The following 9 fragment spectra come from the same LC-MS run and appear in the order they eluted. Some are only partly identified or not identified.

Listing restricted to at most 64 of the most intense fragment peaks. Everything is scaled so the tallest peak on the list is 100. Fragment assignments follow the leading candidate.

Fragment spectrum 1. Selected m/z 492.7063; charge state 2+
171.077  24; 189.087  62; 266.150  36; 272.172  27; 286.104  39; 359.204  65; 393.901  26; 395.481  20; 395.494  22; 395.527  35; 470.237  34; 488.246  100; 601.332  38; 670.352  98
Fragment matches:
272.172  y2 +PR
359.204  y3 +S
488.246  y4 +E
601.332  y5 +L
470.237  y4-H2O
670.352  y6-H3PO4
286.104  b3-H3PO4
189.087  a2
Likeliest peptide: SES[+79.9663]LESPR
Match confidence: 75%
Alternative assignments: S[+79.9663]ESLESPR (25%)

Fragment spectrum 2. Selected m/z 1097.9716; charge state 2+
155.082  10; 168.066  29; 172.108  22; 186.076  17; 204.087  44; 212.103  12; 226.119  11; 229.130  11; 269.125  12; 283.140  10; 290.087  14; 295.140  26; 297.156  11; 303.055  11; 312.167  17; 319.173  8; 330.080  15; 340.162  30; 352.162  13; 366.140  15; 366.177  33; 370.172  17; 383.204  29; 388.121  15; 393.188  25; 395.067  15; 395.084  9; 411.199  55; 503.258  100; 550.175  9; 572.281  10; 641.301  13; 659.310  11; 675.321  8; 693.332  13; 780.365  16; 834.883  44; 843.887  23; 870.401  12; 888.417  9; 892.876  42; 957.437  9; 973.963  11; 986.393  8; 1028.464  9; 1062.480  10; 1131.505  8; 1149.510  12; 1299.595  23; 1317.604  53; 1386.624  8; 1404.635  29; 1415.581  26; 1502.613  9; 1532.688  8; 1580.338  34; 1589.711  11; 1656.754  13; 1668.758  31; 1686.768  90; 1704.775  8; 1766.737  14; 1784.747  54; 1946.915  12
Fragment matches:
319.173  y3 +SGR
503.258  y5 +PS
986.393  y10
1415.581  y15
1502.613  y16 +S
1784.747  y20
892.876  y20^2+
212.103  b3 +GGP
269.125  b4 +G
340.162  b5 +A
411.199  b6 +A
693.332  b10
780.365  b11 +S
572.281  y6-H3PO4
659.310  y7-H3PO4
888.417  y10-H3PO4
1062.480  y12-H3PO4
1149.510  y13-H3PO4
1317.604  y15-H3PO4
1404.635  y16-H3PO4
1532.688  y18-H3PO4
1589.711  y19-H3PO4
1686.768  y20-H3PO4
1766.737  y20-H2O
843.887  y20-H3PO4^2+
393.188  b6-H2O
675.321  b10-H2O
312.167  a5
383.204  a6
155.082  int(GP)
226.119  int(PGA)
283.140  int(GPGA)
297.156  int(PGAA)
370.172  int(PGGAS)
Likeliest peptide: GGPGAAPGGASPASSSSAASS[+79.9663]PSSGR
Match confidence: 95%

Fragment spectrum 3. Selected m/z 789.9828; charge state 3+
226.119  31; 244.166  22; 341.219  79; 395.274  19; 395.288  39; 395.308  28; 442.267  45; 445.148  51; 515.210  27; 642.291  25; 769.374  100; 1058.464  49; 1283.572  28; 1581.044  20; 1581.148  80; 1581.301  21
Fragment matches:
244.166  y2 +PK
341.219  y3 +P
442.267  y4 +T
769.374  y7 +PDD
1058.464  y10 +SSD
1283.572  y12 +PQ
642.291  y12^2+
226.119  int(PQ)
515.210  int(PQSSD)
Likeliest peptide: SSGSSGC[+57.0215]PS[+79.9663]PTPQSSDPDDTPPK
Match confidence: 40%
Alternative assignments: SSGSSGC[+57.0215]PSPT[+79.9663]PQSSDPDDTPPK (10%); S[+79.9663]SGSSGC[+57.0215]PSPTPQSSDPDDTPPK (10%); SSGSS[+79.9663]GC[+57.0215]PSPTPQSSDPDDTPPK (10%); another sequence or form (30%)

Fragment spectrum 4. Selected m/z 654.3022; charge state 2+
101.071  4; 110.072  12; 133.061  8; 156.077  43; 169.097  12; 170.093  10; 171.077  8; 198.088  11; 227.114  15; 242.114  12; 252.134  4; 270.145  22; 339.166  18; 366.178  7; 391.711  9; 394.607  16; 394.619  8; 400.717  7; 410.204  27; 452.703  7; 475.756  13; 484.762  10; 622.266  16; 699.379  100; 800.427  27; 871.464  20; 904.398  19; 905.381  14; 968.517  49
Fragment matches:
699.379  y6
800.427  y7 +T
400.717  y7^2+
871.464  y8 +A
968.517  y9 +P
484.762  y9^2+
391.711  y7-H2O^2+
475.756  y9-H2O^2+
171.077  b2-H3PO4
242.114  b3-H3PO4
339.166  b4-H3PO4
410.204  b5-H3PO4
169.097  int(AP)
252.134  int(PAT-H2O)
270.145  int(PAT)
101.071  imm Q
Likeliest peptide: TS[+79.9663]APATPEIQGR
Match confidence: 60%
Alternative assignments: T[+79.9663]SAPATPEIQGR (30%)

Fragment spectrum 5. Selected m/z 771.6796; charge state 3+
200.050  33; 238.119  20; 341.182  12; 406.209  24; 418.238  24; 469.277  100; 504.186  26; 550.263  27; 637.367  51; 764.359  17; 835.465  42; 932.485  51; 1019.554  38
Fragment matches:
469.277  y4
637.367  y6 +PA
835.465  y8 +PT
418.238  y8^2+
1019.554  y10 +PS
764.359  b9-H3PO4
504.186  int(PAS[+79.9663]PA)
Likeliest peptide: ESAAPAS[+79.9663]PAPS[+79.9663]PAPSPTPAPPQK
Match confidence: 40%
Alternative assignments: ES[+79.9663]AAPASPAPS[+79.9663]PAPSPTPAPPQK (15%); another sequence or form (45%)

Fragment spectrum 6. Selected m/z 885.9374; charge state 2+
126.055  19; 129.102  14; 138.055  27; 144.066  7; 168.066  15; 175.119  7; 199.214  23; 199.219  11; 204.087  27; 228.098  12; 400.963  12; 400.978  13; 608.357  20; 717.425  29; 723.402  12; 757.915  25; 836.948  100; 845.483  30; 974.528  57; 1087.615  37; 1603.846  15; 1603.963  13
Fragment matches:
175.119  y1 +R
717.425  y7
845.483  y8 +Q
974.528  y9 +E
1087.615  y10 +L
608.357  y11^2+ +K
723.402  y13^2+ +TE
757.915  y14-H3PO4^2+
228.098  b3-H3PO4
836.948  p-H3PO4^2+
Likeliest peptide: SAS[+79.9663]TEKLEQGTSALIR
Match confidence: 90%

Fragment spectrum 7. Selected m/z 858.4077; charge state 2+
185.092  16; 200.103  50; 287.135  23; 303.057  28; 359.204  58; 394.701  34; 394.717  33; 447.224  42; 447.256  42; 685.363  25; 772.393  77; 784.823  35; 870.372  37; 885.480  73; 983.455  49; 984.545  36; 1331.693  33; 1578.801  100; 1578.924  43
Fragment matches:
359.204  y3 +PSR
870.372  y8
983.455  y9 +I
200.103  b2 +AQ
287.135  b3 +S
685.363  y7-H3PO4
772.393  y8-H3PO4
885.480  y9-H3PO4
984.545  y10-H3PO4
1331.693  y13-H3PO4
185.092  int(SP)
447.224  int(PSYV)
Likeliest peptide: AQSPSYVISTGVS[+79.9663]PSR
Match confidence: 85%
Alternative assignments: another sequence or form (15%)

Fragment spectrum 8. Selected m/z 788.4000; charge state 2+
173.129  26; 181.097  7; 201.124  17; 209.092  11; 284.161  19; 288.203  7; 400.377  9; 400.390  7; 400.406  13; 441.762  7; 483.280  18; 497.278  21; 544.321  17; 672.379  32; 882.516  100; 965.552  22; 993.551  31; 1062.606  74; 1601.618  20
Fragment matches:
288.203  y2 +LR
544.321  y4 +QQ
672.379  y5 +Q
882.516  y7 +PI
441.762  y7^2+
201.124  b2 +SL
965.552  y8-H3PO4
483.280  y8-H3PO4^2+
1062.606  y9-H3PO4
284.161  b3-H2O
173.129  a2
Likeliest peptide: SLTNPT[+79.9663]PIQQQLR
Match confidence: 99%

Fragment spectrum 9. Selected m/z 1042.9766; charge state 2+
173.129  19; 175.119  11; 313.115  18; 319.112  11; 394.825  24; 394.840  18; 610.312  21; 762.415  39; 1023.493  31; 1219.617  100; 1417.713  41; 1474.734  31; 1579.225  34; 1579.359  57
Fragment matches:
175.119  y1 +R
762.415  y6
1023.493  y8 +C[+57.0215]T
1219.617  y10 +PV
610.312  y10^2+
1417.713  y12 +PT
1474.734  y13 +G
173.129  a2
Likeliest peptide: TVDS[+79.9663]QGPTPVC[+57.0215]TPTFLER
Match confidence: 55%
Alternative assignments: T[+79.9663]VDSQGPTPVC[+57.0215]TPTFLER (35%)

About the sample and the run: The sample material stems from Homo sapiens. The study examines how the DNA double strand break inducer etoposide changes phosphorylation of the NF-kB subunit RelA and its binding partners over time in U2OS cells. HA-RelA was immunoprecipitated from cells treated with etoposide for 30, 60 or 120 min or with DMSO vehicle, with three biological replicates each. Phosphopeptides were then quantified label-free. Recorded for this sample: strain: U2OS; material: cells; genotype: stable HA-RelA expression; treatment: etoposide; dose: 50 µM; time: 30 min; medium: DMEM with 10% FBS; extract: anti-HA RelA immunoprecipitation, TiO2 phosphopeptide enrichment. The protease used was trypsin. Instrument = Q Exactive HF; fragmentation = HCD.